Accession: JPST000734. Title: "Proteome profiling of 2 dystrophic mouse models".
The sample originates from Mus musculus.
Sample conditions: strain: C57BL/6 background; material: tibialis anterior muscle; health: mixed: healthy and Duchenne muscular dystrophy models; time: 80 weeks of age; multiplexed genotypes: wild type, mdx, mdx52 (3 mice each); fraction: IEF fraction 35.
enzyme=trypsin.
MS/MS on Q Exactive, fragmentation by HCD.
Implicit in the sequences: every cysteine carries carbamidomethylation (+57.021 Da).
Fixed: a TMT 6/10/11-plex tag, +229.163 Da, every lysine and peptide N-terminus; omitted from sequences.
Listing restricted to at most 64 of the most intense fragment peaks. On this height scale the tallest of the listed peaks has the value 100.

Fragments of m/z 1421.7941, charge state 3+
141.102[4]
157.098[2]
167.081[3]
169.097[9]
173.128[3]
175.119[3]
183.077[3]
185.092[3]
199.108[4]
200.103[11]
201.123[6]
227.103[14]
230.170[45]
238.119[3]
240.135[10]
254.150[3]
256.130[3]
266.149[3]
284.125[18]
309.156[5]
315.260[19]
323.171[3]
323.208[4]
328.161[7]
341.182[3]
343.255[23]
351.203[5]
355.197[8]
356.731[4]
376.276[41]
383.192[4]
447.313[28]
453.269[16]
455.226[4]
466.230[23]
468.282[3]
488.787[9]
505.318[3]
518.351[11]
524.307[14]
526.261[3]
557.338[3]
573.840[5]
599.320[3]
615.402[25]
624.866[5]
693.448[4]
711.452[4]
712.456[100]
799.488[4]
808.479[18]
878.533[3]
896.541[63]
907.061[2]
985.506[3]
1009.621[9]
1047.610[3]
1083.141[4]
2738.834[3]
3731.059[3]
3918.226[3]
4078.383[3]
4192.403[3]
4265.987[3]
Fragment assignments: [(712.456, "y5"), (896.541, "y7"), (230.170, "intact tag"), (376.276, "y1"), (447.313, "y2"), (615.402, "y4"), (343.255, "b1"), (466.230, "int. PPGVD"), (315.260, "a1"), (284.125, "int. DPA"), (808.479, "b6"), (227.103, "int. PE"), (518.351, "y3"), (200.103, "int. QA"), (240.135, "int. PAA"), (169.097, "int. PA"), (1009.621, "y8"), (328.161, "int. QAQ"), (201.123, "int. VT"), (351.203, "int. PPGV"), (356.731, "y5 2+"), (199.108, "int. TP"), (383.192, "int. VDPA"), (693.448, "b5"), (141.102, "int. PA-CO"), (455.226, "int. PASAQ"), (799.488, "y6"), (185.092, "int. SP"), (173.128, "int. VT-CO"), (167.081, "int. SP-H2O"), (505.318, "y8 2+"), (1047.610, "b9"), (526.261, "int. PASAQA"), (256.130, "int. PAS"), (254.150, "int. PGV"), (878.533, "y7-H2O"), (341.182, "int. ATPA"), (238.119, "int. PAS-H2O"), (266.149, "int. PPA"), (157.098, "int. GV")]
Rank 1: LPPGVDPAAVTSALSPEGVLSIQATPASAQAQLPSPPAAK 90%
Mods: only the fixed ones | Theoretical neutral mass: 4262.3568 Da | Precursor error: +0.9 ppm | Intensity explained: 83% | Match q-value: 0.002 | Taxon: Mus musculus | Measured neutral mass: 4262.360 Da | Stretches of unproven order: P2-V5, P7-A9, V10-Q32